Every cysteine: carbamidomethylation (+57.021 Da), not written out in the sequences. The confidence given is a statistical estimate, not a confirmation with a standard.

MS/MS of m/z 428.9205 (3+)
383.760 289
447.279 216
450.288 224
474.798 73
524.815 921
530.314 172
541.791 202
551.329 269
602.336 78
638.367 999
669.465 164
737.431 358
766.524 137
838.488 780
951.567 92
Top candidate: HVPITVSTFKR [secure, 99%]
Formula: C59H97N17O15; Theoretical neutral mass: 1283.7350 Da; Precursor error: +3.6 ppm; Share of listed intensity explained: 81%; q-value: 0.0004; Precursor neutral mass: 1283.740 Da; Residues whose order the peaks leave open: H1-V2, F9-R11
Ions assigned:
383.760 289 none
447.279 216 b4
450.288 224 y3
474.798 73 none
524.815 921 y9++
530.314 172 b5-H2O
541.791 202 none
551.329 269 y4
602.336 78 none
638.367 999 y5
669.465 164 none
737.431 358 y6
766.524 137 none
838.488 780 y7
951.567 92 y8

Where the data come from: Taxon: Arabidopsis thaliana. Sample details: strain: Col-0; time: 2.5 weeks growth; medium: soil, 16 hour photoperiod. enzyme=trypsin. Measured on Q Exactive.